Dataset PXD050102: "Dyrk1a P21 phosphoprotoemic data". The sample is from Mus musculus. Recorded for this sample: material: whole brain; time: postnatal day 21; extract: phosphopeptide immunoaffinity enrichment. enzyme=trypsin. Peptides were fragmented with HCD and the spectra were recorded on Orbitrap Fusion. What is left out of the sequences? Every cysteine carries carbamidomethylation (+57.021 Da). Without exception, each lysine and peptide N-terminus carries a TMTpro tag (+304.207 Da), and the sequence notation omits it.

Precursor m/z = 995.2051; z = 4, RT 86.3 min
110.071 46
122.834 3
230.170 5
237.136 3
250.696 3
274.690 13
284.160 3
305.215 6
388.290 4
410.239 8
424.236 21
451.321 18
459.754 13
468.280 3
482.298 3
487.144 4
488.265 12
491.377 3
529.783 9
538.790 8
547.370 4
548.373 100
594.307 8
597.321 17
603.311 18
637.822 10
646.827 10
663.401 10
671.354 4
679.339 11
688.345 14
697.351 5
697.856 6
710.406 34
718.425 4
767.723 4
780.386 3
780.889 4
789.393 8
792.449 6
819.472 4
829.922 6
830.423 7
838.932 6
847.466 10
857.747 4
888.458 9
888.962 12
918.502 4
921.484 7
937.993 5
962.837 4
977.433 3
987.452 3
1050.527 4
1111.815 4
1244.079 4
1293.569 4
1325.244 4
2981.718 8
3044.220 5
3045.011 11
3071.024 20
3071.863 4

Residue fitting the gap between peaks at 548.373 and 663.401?
The residue matching the gap of 115.028 is aspartate (D), residue mass 115.027.

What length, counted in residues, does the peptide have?
Length: 29 residues.

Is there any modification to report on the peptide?
Yes. To report: phosphorylation on S20.

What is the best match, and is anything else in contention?
YELHAGTESTPSVVVHVCDS[Phospho]DMEEEEDPK (95%)

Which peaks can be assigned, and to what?
110.071 immonium H; 237.136 int VH; 274.690 y2++; 284.160 int PSV; 305.215 whole tag; 424.236 b4++; 451.321 y1; 459.754 b5++; 468.280 b1; 482.298 int PSVVV; 488.265 b6++; 529.783 b7-H2O++; 538.790 b7++; 548.373 y2; 594.307 b8-H2O++; 597.321 b2; 603.311 b8++; 637.822 b9-H2O++; 646.827 b9++; 663.401 y3; 671.354 b16+++; 688.345 b10-H2O++; 697.351 b10++; 697.856 b10++ 13C; 710.406 b3; 780.386 b12-H2O++; 780.889 b12-H2O++ 13C; 789.393 b12++; 792.449 y4; 819.472 a4; 829.922 b13-H2O++; 830.423 b13-H2O++ 13C; 838.932 b13++; 847.466 b4; 888.458 b14++; 888.962 b14++ 13C; 918.502 b5; 921.484 y5; 937.993 b15++; 1050.527 y6; 1244.079 y19-H3PO4++